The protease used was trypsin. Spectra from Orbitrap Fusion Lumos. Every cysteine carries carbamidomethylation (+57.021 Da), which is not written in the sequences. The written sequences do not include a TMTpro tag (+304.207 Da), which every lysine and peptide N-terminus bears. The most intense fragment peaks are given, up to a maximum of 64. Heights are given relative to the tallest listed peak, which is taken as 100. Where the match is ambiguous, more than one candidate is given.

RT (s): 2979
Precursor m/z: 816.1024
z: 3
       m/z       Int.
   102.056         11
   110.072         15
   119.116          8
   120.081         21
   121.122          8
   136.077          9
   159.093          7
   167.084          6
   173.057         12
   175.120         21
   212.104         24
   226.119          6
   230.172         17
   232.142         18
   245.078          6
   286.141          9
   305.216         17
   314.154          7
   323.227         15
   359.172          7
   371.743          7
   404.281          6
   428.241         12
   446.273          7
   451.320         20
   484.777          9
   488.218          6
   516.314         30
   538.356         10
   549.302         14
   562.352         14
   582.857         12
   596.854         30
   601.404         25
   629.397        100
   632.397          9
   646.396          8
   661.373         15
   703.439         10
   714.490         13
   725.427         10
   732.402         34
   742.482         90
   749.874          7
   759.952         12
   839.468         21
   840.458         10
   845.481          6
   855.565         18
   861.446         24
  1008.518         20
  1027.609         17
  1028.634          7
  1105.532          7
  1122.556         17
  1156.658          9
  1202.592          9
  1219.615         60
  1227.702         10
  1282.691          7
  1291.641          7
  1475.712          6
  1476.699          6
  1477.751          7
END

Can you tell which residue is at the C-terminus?
Arginine [R].

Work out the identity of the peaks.
175.120  y1 +R
232.142  y2 +G
446.273  y4 +TI
661.373  y6 +NT
732.402  y7 +A
861.446  y8 +E
1008.518  y9 +F
1122.556  y10 +N
1219.615  y11 +P
516.314  b3 +PGG
629.397  b4 +L
742.482  b5 +L
855.565  b6 +L
1027.609  b8 +GD
1156.658  b9 +E
1227.702  b10 +A
1105.532  y10-NH3
1202.592  y11-NH3
601.404  a4
714.490  a5
173.057  int(GD)
212.104  int(PN)
245.078  int(DE)
286.141  int(LGD)
359.172  int(PNF)
488.218  int(PNFE)
102.056  imm E
120.081  imm F
305.216  cleaved tag

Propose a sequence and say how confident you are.
PGGLLLGDEAPNFEANTTIGR
Reliability: confident
Not ruled out: none close